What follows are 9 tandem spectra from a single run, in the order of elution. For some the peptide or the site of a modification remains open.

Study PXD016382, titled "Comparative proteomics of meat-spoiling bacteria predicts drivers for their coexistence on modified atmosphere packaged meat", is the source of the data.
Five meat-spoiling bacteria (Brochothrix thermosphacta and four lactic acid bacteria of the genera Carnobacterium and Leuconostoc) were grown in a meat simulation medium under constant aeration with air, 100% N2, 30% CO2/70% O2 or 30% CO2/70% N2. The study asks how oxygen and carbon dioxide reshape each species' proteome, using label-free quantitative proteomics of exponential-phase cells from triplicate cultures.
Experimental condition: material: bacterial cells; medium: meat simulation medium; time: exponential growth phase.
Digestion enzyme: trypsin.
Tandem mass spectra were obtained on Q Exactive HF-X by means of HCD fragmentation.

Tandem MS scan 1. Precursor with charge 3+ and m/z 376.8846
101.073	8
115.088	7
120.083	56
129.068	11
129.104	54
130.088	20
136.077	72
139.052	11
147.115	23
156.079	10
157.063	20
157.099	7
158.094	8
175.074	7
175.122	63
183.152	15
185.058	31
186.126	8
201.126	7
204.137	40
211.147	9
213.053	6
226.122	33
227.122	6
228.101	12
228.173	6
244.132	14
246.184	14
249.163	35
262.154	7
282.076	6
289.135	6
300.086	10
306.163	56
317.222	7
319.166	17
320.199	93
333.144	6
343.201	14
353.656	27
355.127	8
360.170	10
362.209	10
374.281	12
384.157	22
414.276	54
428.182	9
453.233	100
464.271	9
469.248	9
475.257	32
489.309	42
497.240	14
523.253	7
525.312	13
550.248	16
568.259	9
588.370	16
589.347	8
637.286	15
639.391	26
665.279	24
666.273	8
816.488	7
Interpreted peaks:
- 101.073: Imm-Q
- 129.104: y1-H2O
- 130.088: y1-NH3
- 147.115: y1
- 157.099: a2
- 228.173: y2-H2O
- 246.184: y2
- 374.281: y3
- 428.182: b4
- 464.271: y8-NH3^2
- 489.309: y4
- 523.253: b5-H2O
- 816.488: y7
Shortlist:
1. T(-18.01)TQDLVDKVK (confidence 0.20)
2. TT(-18.01)QDLVDKVK (confidence 0.20)
3. none of these (confidence 0.60)
Precursor neutral mass: 1127.632 Da

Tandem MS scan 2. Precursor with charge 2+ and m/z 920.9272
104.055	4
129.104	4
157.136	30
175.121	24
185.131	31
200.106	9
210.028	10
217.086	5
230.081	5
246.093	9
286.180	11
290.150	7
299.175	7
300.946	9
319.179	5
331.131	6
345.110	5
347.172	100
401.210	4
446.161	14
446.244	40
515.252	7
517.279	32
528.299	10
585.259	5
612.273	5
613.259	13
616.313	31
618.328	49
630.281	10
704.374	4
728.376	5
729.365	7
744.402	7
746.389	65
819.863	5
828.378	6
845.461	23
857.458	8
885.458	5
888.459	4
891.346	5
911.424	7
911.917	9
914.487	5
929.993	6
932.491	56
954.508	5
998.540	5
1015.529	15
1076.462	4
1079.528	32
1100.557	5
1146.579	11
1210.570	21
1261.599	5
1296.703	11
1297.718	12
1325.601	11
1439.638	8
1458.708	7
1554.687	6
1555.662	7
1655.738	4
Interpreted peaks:
- 104.055: Imm-M
- 157.136: a2
- 175.121: y1
- 185.131: b2
- 217.086: int(TD)
- 230.081: int(DN)
- 286.180: b3
- 290.150: y2
- 331.131: int(TDN)
- 345.110: int(DND)
- 347.172: y3
- 401.210: b4
- 446.161: int(TDND)
- 446.244: y4
- 515.252: b5
- 517.279: y5
- 612.273: b6-H2O
- 613.259: b6-NH3
- 618.328: y6
- 630.281: b6
- 728.376: y7-H2O
- 729.365: y7-NH3
- 746.389: y7
- 845.461: y8
- 911.424: precursor-H2O^2
- 911.917: precursor-NH3^2
- 914.487: y9-H2O
- 932.491: y9
- 1015.529: y10-CH4SO
- 1076.462: b10-H2O
- 1079.528: y10
- 1146.579: y11-CH4SO
- 1210.570: y11
- 1261.599: y12-CH4SO
- 1325.601: y12
- 1439.638: y13
Shortlist:
1. ALTDNDMM(+15.99)SVQTAVGDR picked at isotope +1 (confidence 0.98)
Explained intensity: 77% | From protein: Phosphoglucosamine mutase (glmM, A0ABS7V340) | Precursor neutral mass: 1839.840 Da (M+1 peak)

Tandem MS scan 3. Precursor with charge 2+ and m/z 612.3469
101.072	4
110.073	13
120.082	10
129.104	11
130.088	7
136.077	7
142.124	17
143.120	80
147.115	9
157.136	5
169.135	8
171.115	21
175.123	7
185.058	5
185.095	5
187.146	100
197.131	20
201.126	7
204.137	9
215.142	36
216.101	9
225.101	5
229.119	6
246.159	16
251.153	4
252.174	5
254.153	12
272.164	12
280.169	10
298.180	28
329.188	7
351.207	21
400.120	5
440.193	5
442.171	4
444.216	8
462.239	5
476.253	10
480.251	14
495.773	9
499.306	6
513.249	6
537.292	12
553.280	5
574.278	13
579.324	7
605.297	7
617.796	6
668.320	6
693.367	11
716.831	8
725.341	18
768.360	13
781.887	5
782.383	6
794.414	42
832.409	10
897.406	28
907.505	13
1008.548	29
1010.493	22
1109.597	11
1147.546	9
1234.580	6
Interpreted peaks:
- 120.082: Imm-F
- 129.104: y1-H2O
- 130.088: y1-NH3
- 147.115: y1
- 187.146: a2
- 197.131: b2-H2O
- 201.126: int(VE-CO)
- 204.137: y2
- 215.142: b2
- 216.101: int(TN)
- 229.119: int(VE)
- 298.180: b3-H2O
- 329.188: int(ITN)
- 351.207: y3
- 444.216: int(TNVE)
- 462.239: y4-H2O
- 480.251: y4
- 495.773: y9-H2O^2
- 579.324: y5
- 693.367: y6
- 794.414: y7
- 907.505: y8
- 1008.548: y9
- 1109.597: y10
Shortlist:
1. ITTITNVEFGK picked at isotope +1 (confidence 0.99)
Explained intensity: 49% | From protein: DAK2 domain-containing protein (KII88_03830, A0AB35FYT3) | Precursor neutral mass: 1222.679 Da (M+1 peak)

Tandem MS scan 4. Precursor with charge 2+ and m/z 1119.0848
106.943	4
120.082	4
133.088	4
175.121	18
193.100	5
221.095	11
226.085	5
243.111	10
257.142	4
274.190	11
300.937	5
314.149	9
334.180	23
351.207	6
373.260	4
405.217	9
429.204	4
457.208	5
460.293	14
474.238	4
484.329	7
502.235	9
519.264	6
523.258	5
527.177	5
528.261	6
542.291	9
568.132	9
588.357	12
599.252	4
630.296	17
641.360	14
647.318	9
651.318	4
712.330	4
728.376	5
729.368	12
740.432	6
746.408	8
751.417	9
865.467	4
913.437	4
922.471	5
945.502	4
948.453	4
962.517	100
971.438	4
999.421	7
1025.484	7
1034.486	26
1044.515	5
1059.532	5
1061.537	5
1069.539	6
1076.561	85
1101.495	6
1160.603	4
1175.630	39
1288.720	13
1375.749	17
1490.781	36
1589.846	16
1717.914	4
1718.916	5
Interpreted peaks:
- 175.121: y1
- 193.100: a2
- 221.095: b2
- 243.111: int(NQ)
- 274.190: y2
- 314.149: int(ANQ)
- 334.180: b3
- 373.260: y3
- 405.217: b4
- 457.208: int(NQVD)
- 460.293: y4
- 502.235: b5-NH3
- 519.264: b5
- 588.357: y5
- 630.296: b6-NH3
- 647.318: b6
- 728.376: b7-H2O
- 729.368: b7-NH3
- 751.417: y6
- 865.467: y7
- 948.453: b9
- 962.517: y8
- 1044.515: b10-NH3
- 1059.532: y9-NH3
- 1061.537: b10
- 1076.561: y9
- 1160.603: b11
- 1175.630: y10
- 1288.720: y11
- 1375.749: y12
- 1490.781: y13
- 1589.846: y14
- 1717.914: y15
- 1718.916: y15+i
Shortlist:
1. GYIANQVDSLVNPNYQSVVR picked at isotope +1 (confidence 0.99)
Explained intensity: 74% | From protein: ATP-binding cassette domain-containing protein (KII88_01770, A0AB35FXN7) | Precursor neutral mass: 2236.155 Da (M+1 peak)

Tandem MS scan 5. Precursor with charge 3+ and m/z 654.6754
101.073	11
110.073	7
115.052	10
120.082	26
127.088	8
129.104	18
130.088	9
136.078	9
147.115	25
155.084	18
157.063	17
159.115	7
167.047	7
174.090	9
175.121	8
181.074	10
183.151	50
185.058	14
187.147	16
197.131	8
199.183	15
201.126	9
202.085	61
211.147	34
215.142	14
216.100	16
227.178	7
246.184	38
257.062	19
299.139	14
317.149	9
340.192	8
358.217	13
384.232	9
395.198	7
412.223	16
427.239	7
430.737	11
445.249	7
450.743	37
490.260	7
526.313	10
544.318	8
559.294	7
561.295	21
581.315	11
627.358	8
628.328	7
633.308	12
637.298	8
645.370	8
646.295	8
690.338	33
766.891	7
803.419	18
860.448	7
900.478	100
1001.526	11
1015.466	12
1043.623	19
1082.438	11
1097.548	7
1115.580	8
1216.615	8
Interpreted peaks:
- 120.082: Imm-F
- 129.104: y1-H2O
- 130.088: y1-NH3
- 147.115: y1
- 174.090: a2
- 183.151: int(PL-CO)
- 185.058: b2-NH3
- 201.126: int(VT)
- 202.085: b2
- 211.147: int(PL)
- 216.100: int(TN)
- 246.184: y2
- 299.139: b3
- 317.149: int(TNT)
- 340.192: int(PIE)
- 358.217: int(PLF)
- 384.232: a4
- 395.198: b4-NH3
- 412.223: b4
- 445.249: int(PLFS)
- 450.743: y8^2
- 490.260: y4
- 544.318: int(PLFSV)
- 559.294: b5
- 561.295: y5
- 645.370: int(PLFSVT)
- 690.338: y6
- 766.891: y14-NH3^2
- 803.419: y7
- 900.478: y8
- 1001.526: y9
- 1115.580: y10
- 1216.615: y11
Shortlist:
1. SNPLFSVTNTPIEAEDVK picked at isotope +1 (confidence 0.99)
Explained intensity: 67% | Precursor neutral mass: 1961.004 Da (M+1 peak)

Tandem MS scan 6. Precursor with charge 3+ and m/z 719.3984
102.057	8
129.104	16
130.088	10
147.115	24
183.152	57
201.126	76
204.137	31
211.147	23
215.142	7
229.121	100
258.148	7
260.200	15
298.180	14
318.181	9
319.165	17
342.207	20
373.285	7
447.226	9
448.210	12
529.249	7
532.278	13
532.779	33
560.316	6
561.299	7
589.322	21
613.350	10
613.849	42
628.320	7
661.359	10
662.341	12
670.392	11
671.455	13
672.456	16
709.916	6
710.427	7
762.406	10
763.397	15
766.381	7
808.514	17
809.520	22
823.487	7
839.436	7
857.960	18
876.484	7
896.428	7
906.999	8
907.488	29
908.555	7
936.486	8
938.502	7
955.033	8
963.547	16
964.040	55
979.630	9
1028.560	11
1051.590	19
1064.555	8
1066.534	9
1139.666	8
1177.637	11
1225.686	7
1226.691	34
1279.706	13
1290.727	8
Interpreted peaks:
- 102.057: Imm-E
- 129.104: y1-H2O
- 130.088: y1-NH3
- 147.115: y1
- 201.126: a2
- 204.137: y2
- 215.142: int(LT)
- 229.121: b2
- 319.165: y3
- 342.207: b3
- 448.210: y4
- 561.299: y5
- 662.341: y6
- 763.397: y7
- 857.960: y15^2
- 876.484: y8
- 907.488: y16^2
- 955.033: y17-H2O^2
- 964.040: y17^2
- 1028.560: y18^2
- 1051.590: b9
- 1279.706: b11
Shortlist:
1. VEIVLRPEDLDLTTIEN(+0.98)GK picked at isotope +1 (confidence 0.90)
Explained intensity: 48% | Precursor neutral mass: 2155.173 Da (M+1 peak)

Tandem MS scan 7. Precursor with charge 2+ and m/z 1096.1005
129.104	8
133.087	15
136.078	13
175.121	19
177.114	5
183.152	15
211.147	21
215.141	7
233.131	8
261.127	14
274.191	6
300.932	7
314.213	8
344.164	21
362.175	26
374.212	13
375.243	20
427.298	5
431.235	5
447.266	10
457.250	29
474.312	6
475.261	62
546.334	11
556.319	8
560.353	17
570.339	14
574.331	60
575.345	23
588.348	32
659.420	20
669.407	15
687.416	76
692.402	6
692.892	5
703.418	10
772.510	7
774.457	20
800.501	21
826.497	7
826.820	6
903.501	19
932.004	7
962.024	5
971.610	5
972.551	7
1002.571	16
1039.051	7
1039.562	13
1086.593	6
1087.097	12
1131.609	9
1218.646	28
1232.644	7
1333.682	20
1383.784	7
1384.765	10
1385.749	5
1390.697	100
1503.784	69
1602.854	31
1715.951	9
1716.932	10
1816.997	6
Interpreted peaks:
- 136.078: Imm-Y
- 175.121: y1
- 183.152: a2
- 211.147: b2
- 215.141: int(TL)
- 233.131: int(PY-CO)
- 261.127: int(PY)
- 274.191: y2
- 314.213: int(TLV)
- 344.164: int(PYT-H2O)
- 362.175: int(PYT)
- 374.212: b3
- 375.243: y3
- 427.298: int(TLVL)
- 447.266: a4
- 457.250: b4-H2O
- 474.312: y4
- 475.261: b4
- 560.353: a5
- 570.339: b5-H2O
- 574.331: int(PYTLV)
- 588.348: b5
- 659.420: a6
- 669.407: b6-H2O
- 687.416: b6
- 703.418: y6
- 772.510: a7
- 774.457: y7
- 800.501: b7
- 903.501: y8
- 972.551: b9
- 1002.571: y9
- 1039.051: y19^2
- 1039.562: y19^2+i
- 1086.593: precursor-H2O^2
- 1087.097: precursor-H2O^2+i
- 1131.609: y10
- 1218.646: y11
- 1333.682: y12
- 1390.697: y13
- 1503.784: y14
- 1602.854: y15
- 1715.951: y16
- 1816.997: y17
Shortlist:
1. IPYTLVLGDSEVEAQTVTVR picked at isotope +1 (confidence 0.99)
Explained intensity: 85% | From protein: Threonine--tRNA ligase (thrS, A0AB35FYD6) | Precursor neutral mass: 2190.186 Da (M+1 peak)

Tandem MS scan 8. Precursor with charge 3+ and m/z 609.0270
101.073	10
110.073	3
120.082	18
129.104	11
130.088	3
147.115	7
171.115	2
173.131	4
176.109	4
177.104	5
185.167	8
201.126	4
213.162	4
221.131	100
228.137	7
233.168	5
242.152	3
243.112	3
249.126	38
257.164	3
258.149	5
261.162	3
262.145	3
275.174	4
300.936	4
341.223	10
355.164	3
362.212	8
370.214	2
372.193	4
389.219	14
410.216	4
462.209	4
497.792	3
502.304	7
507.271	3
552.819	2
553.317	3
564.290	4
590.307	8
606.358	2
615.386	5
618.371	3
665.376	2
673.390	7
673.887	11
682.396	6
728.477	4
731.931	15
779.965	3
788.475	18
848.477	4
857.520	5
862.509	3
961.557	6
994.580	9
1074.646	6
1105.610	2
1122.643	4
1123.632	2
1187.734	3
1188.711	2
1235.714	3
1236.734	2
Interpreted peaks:
- 101.073: Imm-Q
- 110.073: Imm-H
- 120.082: Imm-F
- 129.104: y1-H2O
- 130.088: y1-NH3
- 147.115: y1
- 185.167: int(LV-CO)
- 213.162: int(LV)
- 221.131: a2
- 228.137: int(VQ)
- 233.168: int(FL-CO)
- 242.152: int(QL)
- 243.112: int(NQ)
- 249.126: b2
- 257.164: y2-H2O
- 258.149: y2-NH3
- 261.162: int(FL)
- 275.174: y2
- 341.223: int(LVQ)
- 362.212: b3
- 370.214: int(QLQ)
- 372.193: y3-NH3
- 389.219: y3
- 497.792: y8^2
- 502.304: y4
- 507.271: int(QLQH)
- 552.819: y9-H2O^2
- 553.317: y9-H2O^2+i
- 615.386: y5
- 618.371: y10^2
- 673.390: y11-H2O^2
- 673.887: y11-NH3^2
- 682.396: y11^2
- 728.477: y6
- 731.931: y12^2
- 779.965: y13-NH3^2
- 788.475: y13^2
- 857.520: y7
- 994.580: y8
- 1105.610: y9-NH3
- 1122.643: y9
- 1235.714: y10
Shortlist:
1. TFLVQLQHELLINQK picked at isotope +1 (confidence 0.99)
Explained intensity: 83% | Precursor neutral mass: 1824.059 Da (M+1 peak)

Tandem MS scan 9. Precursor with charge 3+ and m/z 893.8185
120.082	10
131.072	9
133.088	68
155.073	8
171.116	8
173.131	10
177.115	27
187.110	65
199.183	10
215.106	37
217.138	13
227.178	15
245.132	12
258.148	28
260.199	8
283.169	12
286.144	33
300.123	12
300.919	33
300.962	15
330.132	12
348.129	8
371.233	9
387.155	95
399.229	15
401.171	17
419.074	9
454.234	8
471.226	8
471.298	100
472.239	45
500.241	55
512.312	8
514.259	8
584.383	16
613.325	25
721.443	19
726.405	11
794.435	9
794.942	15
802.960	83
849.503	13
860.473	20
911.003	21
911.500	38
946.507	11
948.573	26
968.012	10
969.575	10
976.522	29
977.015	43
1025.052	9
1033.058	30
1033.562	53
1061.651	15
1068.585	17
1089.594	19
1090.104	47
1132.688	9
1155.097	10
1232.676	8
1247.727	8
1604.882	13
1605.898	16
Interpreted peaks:
- 120.082: Imm-F
- 171.116: int(GI)
- 187.110: a2
- 199.183: int(II-CO)
- 215.106: b2
- 217.138: int(LM-CO)
- 227.178: int(II)
- 245.132: int(LM)
- 260.199: y2
- 286.144: int(DGI)
- 330.132: b3
- 348.129: int(MTD)
- 387.155: b4
- 399.229: int(DGII)
- 471.298: y4
- 500.241: b5
- 584.383: y5
- 613.325: b6
- 721.443: y6
- 726.405: b7
- 794.435: y14-NH3^2
- 794.942: y14-NH3^2+i
- 802.960: y14^2
- 849.503: y7
- 860.473: y15^2
- 911.003: y16^2
- 911.500: y16^2+i
- 948.573: y8
- 968.012: y17-NH3^2
- 976.522: y17^2
- 977.015: y17^2+i
- 1033.058: y18^2
- 1033.562: y18^2+i
- 1061.651: y9
- 1089.594: y19^2
- 1090.104: y19^2+i
- 1132.688: y10
Shortlist:
1. DVDGIILMTDPFNNAIVQHLPNLK picked at isotope +2 (confidence 0.99)
Explained intensity: 71% | Precursor neutral mass: 2678.434 Da (M+2 peak)